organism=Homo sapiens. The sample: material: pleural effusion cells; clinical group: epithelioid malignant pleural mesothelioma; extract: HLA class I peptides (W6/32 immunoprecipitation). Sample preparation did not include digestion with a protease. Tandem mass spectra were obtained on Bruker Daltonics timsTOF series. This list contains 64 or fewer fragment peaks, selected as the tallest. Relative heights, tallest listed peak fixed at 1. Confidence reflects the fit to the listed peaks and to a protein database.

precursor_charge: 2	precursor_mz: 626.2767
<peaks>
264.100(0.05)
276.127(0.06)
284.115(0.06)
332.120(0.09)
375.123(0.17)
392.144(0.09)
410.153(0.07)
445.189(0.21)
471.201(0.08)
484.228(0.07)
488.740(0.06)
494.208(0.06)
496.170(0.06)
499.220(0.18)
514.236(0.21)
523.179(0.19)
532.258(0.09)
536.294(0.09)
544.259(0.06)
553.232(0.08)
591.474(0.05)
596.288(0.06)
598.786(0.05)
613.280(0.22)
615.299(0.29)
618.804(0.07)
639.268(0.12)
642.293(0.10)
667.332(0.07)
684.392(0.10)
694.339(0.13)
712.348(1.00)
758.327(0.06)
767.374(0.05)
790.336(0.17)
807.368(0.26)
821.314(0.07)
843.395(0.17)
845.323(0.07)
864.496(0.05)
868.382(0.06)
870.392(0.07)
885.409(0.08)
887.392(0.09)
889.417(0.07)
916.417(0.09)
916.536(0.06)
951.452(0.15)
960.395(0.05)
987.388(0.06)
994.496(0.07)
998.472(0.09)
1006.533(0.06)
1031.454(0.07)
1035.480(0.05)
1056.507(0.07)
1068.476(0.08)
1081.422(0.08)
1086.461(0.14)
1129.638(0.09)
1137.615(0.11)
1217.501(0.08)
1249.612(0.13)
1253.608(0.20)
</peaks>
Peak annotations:
ion	m/z
y5	639.268
y7 +PA	807.368
y9 +LD	1035.480
b4	445.189
b6 +PA	613.280
b7 +V	712.348
b8 +M	843.395
b10 +DQ	1086.461
y3-NH3	392.144
y4-NH3	523.179
y7-NH3	790.336
b7-H2O	694.339
b10-H2O	1068.476
int. PAVMD	514.236
int. PAVMDQ	642.293
Candidate: SELDPAVMDQF
Match probability: 99%
Next best: none close
PTMs: none
Monoisotopic mass: 1250.5489 Da
Neutral mass: 1250.539 Da
Order taken from the database: S1-E2, L3-D4, P5-A6, D9-Q10